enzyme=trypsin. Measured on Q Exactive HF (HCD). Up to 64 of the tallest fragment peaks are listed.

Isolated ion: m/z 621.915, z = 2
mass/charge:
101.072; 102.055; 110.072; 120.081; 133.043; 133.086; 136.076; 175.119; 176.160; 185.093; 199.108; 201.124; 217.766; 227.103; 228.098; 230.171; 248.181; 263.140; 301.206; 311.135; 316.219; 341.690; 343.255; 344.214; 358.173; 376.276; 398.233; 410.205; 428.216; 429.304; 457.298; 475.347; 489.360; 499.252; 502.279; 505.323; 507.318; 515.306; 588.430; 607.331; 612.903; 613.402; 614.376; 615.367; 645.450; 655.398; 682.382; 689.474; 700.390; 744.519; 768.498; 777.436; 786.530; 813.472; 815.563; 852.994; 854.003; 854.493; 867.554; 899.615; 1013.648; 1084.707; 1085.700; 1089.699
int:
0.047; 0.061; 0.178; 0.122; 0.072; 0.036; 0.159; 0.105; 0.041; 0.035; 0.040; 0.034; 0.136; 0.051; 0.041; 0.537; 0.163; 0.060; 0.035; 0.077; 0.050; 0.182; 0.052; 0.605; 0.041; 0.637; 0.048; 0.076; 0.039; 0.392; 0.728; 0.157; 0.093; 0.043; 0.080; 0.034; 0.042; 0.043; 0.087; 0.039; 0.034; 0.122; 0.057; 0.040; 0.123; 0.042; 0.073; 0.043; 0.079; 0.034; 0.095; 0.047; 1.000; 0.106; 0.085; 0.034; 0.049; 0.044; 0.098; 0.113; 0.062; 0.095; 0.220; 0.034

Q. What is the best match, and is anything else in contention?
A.
1. [+229.1629]-NIPTLVK[+229.1629]	98%

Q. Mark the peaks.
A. {"199.108": "int. PT", "230.171": "tag ion", "316.219": "a_1", "344.214": "b_1", "376.276": "y_1", "429.304": "a_2", "457.298": "b_2", "475.347": "y_2", "588.430": "y_3", "612.903": "precursor-H2O²⁺", "613.402": "precursor-NH3²⁺", "655.398": "b_4", "689.474": "y_4", "786.530": "y_5", "867.554": "b_6", "899.615": "y_6"}

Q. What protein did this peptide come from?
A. HECT and RLD domain containing E3 ubiquitin protein ligase family member 1 (Herc1, A0A0G2JTT6), residues 552 to 558.